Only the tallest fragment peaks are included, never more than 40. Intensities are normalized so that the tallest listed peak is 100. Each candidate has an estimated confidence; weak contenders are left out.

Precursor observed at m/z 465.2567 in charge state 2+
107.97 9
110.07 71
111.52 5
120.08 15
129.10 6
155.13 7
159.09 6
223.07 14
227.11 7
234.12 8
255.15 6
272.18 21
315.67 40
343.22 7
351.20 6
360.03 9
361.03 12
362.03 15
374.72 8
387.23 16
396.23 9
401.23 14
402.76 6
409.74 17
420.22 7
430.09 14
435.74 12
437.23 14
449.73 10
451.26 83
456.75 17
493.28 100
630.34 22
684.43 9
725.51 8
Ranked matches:
* WIHPASGR(+6) [uncertain]
Neutral mass: 928.499 Da
Ions assigned: y5 at 493.28 | immonium H at 110.07 | y6++ at 315.67 | y6 at 630.34 | a2 at 272.18 | precursor-NH3++ at 456.75 | b3 at 437.23 | y4 at 396.23 | immonium W at 159.09

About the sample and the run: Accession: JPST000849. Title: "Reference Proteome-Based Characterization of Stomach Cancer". The sample is from Homo sapiens. Conditions of this sample: strain: SNU-1; material: cells; health: stomach cancer; fraction: fraction 7. Peptides were produced with trypsin as the protease. Fragment spectra were generated by HCD and measured on Q Exactive.